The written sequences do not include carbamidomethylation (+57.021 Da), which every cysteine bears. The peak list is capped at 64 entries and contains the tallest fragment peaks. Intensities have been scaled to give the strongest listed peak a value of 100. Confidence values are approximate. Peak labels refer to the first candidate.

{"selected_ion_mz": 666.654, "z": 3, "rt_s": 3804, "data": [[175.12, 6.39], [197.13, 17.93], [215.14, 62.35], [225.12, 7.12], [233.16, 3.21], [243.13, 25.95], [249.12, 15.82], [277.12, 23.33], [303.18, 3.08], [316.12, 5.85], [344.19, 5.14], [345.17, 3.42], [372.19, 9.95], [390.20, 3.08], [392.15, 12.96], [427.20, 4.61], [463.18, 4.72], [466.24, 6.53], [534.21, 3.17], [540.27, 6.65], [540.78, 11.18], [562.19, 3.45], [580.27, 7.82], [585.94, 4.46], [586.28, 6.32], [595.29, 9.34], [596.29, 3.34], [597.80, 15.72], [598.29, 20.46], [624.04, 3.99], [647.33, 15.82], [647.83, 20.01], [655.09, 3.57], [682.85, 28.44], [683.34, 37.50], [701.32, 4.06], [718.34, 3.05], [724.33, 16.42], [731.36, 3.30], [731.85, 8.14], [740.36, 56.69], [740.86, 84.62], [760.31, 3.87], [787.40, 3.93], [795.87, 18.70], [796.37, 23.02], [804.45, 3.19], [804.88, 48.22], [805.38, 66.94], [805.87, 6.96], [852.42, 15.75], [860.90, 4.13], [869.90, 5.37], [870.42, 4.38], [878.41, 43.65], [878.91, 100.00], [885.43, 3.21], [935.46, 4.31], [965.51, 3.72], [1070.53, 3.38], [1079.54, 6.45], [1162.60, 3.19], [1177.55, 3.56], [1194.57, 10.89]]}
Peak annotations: 175.12 y1 | 303.18 y2 | 466.24 y3 | 724.33 y5 | 852.42 y6 | 965.51 y7 | 1079.54 y8 | 1194.57 y9 | 647.33 y10²⁺ | 682.85 y11²⁺ | 740.36 y12²⁺ | 804.88 y13²⁺ | 878.41 y14²⁺ | 585.94 y14³⁺ | 243.13 b2 | 390.20 b3 | 1177.55 y9-NH3 | 731.36 y12-H2O²⁺ | 795.87 y13-H2O²⁺ | 869.90 y14-NH3²⁺ | 225.12 b2-H2O | 372.19 b3-H2O | 215.14 a2 | 249.12 int FE-CO | 277.12 int FE | 392.15 int FED | 463.18 int FEDA | 586.28 y14³⁺ 13C | 647.83 y10²⁺ 13C | 683.34 y11²⁺ 13C | 740.86 y12²⁺ 13C | 796.37 y13-H2O²⁺ 13C | 805.38 y13²⁺ 13C
Proposed peptides:
1) ELFEDAVDNLKEEYQR	99%
PTMs: none | Elemental formula: C87H132N22O32 | Monoisotopic mass: 1996.9378 Da | Intensity explained: 71% | Cleavages seen: 13 of 15 | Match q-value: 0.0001 | Protein: WW domain protein (TGME49_306220, A0A125YQ80) | Neutral mass: 1996.940 Da

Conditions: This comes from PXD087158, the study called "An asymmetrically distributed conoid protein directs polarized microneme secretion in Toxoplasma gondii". Sample source (organism): Toxoplasma gondii ME49. The sample: extract: streptavidin enrichment of biotinylated proteins, in-gel tryptic digest. The peptides result from digestion with trypsin.